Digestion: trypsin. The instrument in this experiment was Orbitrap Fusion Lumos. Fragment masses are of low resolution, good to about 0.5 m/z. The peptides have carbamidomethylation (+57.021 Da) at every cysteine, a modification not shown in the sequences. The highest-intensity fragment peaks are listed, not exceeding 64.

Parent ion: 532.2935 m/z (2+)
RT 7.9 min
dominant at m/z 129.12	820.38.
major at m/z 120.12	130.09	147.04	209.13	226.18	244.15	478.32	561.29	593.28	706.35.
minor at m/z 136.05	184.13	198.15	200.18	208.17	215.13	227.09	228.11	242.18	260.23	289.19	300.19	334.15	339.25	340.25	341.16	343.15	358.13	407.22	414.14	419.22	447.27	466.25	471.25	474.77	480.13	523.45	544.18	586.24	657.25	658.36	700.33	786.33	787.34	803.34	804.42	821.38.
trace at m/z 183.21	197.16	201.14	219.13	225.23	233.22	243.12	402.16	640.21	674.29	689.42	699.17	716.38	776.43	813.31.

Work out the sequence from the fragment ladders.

Precursor m/z 532.2935, charge 2+, neutral mass 1062.572 Da.

From a start of water plus a proton (19.018), the y ions read from the C-terminal end:
y1 147.04: +128.02 = K/Q
y2 260.23: +113.19 = L/I
y3 407.22: +146.99 = F
y4 478.32: +71.10 = A
y5 593.28: +114.96 = D
y6 706.35: +113.07 = L/I
y7 820.38: +114.03 = N
Delta mass, final y ion to intact peptide (MH+): 243.20 = a gap that may be D + K/Q, or E + N, or G + W, or R + S (this step gives no order)

Starting from a proton (1.007), the b series reads from the N-terminus:
b2 244.15: +243.14 = a gap that may be D + K/Q, or E + N, or G + W, or R + S (this step gives no order)
b3 358.13: +113.98 = N
b4 471.25: +113.12 = L/I
b5 586.24: +114.99 = D
b6 657.25: +71.01 = A
b7 804.42: +147.17 = F
End of the b ladder to MH+ - H2O: 241.15 = a gap that may be K/Q + L/I (this step gives no order)

Putting the steps together: <243.14>NLDAFL(K/Q). This is not a full sequence. L is written for L/I.

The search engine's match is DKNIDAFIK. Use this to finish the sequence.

- DK: calculated 243.122, observed 243.14
Peptide mass: 1062.571 Da (calculated).

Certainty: 99%
Annotation: 129.12 (y1-H2O), 820.38 (y7), 226.18 (b2-H2O), 147.04 (y1), 706.35 (y6), 593.28 (y5), 478.32 (y4), 244.15 (b2), 120.12 (imm. F), 474.77 (y8²⁺), 260.23 (y2), 821.38 (y7 iso1), 358.13 (b3), 804.42 (b7), 523.45 (parent-H2O²⁺), 657.25 (b6), 407.22 (y3), 803.34 (y7-NH3), 341.16 (b3-NH3), 471.25 (b4), 586.24 (b5), 658.36 (b6 iso1), 787.34 (b7-NH3), 786.33 (b7-H2O), 242.18 (y2-H2O), 689.42 (y6-NH3), 640.21 (b6-NH3)